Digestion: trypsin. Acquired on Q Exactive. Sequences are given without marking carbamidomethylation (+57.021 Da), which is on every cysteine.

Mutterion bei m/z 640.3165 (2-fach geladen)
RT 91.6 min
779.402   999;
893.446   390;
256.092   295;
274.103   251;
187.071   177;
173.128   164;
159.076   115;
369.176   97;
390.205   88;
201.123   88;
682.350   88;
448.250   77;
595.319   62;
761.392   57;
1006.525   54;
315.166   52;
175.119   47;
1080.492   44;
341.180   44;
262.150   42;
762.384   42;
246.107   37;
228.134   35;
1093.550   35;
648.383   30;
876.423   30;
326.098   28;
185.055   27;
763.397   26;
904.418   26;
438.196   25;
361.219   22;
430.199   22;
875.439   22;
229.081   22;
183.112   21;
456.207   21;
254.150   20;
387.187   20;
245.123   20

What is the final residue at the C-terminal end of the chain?
R (arginine).

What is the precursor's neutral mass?
The expression (m/z − 1.00728) × 2 evaluates to 1278.618 Da.

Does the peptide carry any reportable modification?
No modifications to list.

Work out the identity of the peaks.
y1 +R (175.119); y2 +S (262.150); y3 +V (361.219); y4 +S (448.250); y5 +F (595.319); y6 +S (682.350); y7 +P (779.402); y7^2+ (390.205); y8 +N (893.446); y9 +L (1006.525); b2 +DA (187.071); b3 +S (274.103); b4 +L (387.187); y2-17 (245.123); y7-18 (761.392); y8-18 (875.439); y8-17 (876.423); b3-18 (256.092); b4-18 (369.176); a2 (159.076); a3 (246.107); internal SL-28 (173.128); internal SL-18 (183.112); internal SL (201.123); internal LN (228.134); internal SLN (315.166)

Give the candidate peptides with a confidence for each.
DASLNPSFSVSR - very high, 99%